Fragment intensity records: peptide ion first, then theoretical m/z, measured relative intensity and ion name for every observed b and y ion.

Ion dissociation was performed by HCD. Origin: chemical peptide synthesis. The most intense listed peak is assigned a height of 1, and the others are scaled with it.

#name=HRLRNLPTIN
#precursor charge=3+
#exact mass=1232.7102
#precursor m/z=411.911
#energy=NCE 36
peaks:
• 133.061:1.00 <y(1)>
• 246.145:0.03 <y(2)>
• 282.180:0.06 <b(4) 2+>
• 294.167:0.06 <b(2)>
• 339.201:0.37 <b(5) 2+>
• 395.743:0.40 <b(6) 2+>
• 444.270:0.19 <b(7) 2+>
• 494.794:0.57 <b(8) 2+>
• 563.352:0.02 <b(4)>
• 790.479:0.02 <b(6)>
• 988.580:0.02 <b(8)>
$$$$

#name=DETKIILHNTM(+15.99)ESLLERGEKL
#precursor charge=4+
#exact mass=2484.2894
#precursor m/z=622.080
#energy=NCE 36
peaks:
• 132.102:0.73 <y(1)>
• 245.077:1.00 <b(2)>
• 260.197:0.32 <y(2)>
• 301.685:0.07 <y(5) 2+>
• 346.124:0.19 <b(3)>
• 366.206:0.03 <y(6) 2+>
• 422.748:0.09 <y(7) 2+>
• 446.261:0.06 <y(4)>
• 474.219:0.09 <b(4)>
• 475.769:0.25 <b(8) 2+>
• 479.290:0.06 <y(8) 2+>
• 481.238:0.02 <b(12) 3+>
• 510.249:0.04 <b(13) 3+>
• 522.806:0.11 <y(9) 2+>
• 532.790:0.26 <b(9) 2+>
• 558.282:0.23 <y(14) 3+>
• 583.314:0.20 <b(10) 2+>
• 587.304:0.41 <b(5)>
• 595.977:0.08 <y(15) 3+>
• 633.672:0.11 <y(16) 3+>
• 656.832:0.08 <b(11) 2+>
• 660.845:0.09 <y(11) 2+>
• 671.366:0.19 <y(17) 3+>
• 700.388:0.32 <b(6)>
• 711.369:0.15 <y(12) 2+>
• 714.065:0.05 <y(18) 3+>
• 731.405:0.38 <y(6)>
• 742.707:0.10 <b(19) 3+>
• 747.747:0.08 <y(19) 3+>
• 764.869:0.09 <b(13) 2+>
• 768.390:0.20 <y(13) 2+>
• 785.406:0.14 <b(20) 3+>
• 813.472:0.23 <b(7)>
• 836.920:0.12 <y(14) 2+>
• 844.489:0.37 <y(7)>
• 893.462:0.14 <y(15) 2+>
• 950.004:0.10 <y(16) 2+>
• 950.531:0.14 <b(8)>
• 957.573:0.10 <y(8)>
• 1006.546:0.05 <y(17) 2+>
• 1044.605:0.09 <y(9)>
• 1173.647:0.05 <y(10)>
$$$$

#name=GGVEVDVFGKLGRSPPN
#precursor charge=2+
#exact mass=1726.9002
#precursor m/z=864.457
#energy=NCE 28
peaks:
• 133.061:0.03 <y(1)>
• 214.119:0.22 <b(3)>
• 230.114:0.12 <y(2)>
• 327.166:0.81 <y(3)>
• 343.161:0.51 <b(4)>
• 414.198:0.14 <y(4)>
• 442.230:0.23 <b(5)>
• 536.799:0.07 <y(10) 2+>
• 557.257:0.46 <b(6)>
• 570.299:0.10 <y(5)>
• 586.333:0.15 <y(11) 2+>
• 627.321:0.58 <y(6)>
• 643.846:0.21 <y(12) 2+>
• 656.325:0.33 <b(7)>
• 657.862:0.10 <b(13) 2+>
• 693.380:0.34 <y(13) 2+>
• 701.378:0.10 <b(14) 2+>
• 740.405:0.46 <y(7)>
• 749.904:0.15 <b(15) 2+>
• 757.902:0.28 <y(14) 2+>
• 798.431:0.11 <b(16) 2+>
• 803.393:0.18 <b(8)>
• 807.436:0.15 <y(15) 2+>
• 860.415:0.09 <b(9)>
• 868.500:0.21 <y(8)>
• 925.521:0.83 <y(9)>
• 988.510:0.06 <b(10)>
• 1072.590:1.00 <y(10)>
• 1101.594:0.31 <b(11)>
• 1158.615:0.06 <b(12)>
• 1171.658:0.36 <y(11)>
• 1286.685:0.47 <y(12)>
• 1314.716:0.17 <b(13)>
• 1385.754:0.15 <y(13)>
• 1401.749:0.32 <b(14)>
• 1514.796:0.05 <y(14)>
$$$$

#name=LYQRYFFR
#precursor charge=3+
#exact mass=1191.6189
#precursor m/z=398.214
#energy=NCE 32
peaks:
• 175.119:0.18 <y(1)>
• 277.155:0.01 <b(2)>
• 322.187:0.07 <y(2)>
• 394.714:0.04 <y(5) 2+>
• 458.743:0.46 <y(6) 2+>
• 469.256:0.08 <y(3)>
• 540.275:1.00 <y(7) 2+>
• 632.319:0.17 <y(4)>
$$$$

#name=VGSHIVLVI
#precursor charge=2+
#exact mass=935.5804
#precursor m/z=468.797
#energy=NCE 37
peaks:
• 132.102:0.83 <y(1)>
• 231.170:0.19 <y(2)>
• 381.188:0.45 <b(4)>
• 494.272:1.00 <b(5)>
• 593.341:0.84 <b(6)>
• 706.425:0.36 <b(7)>
$$$$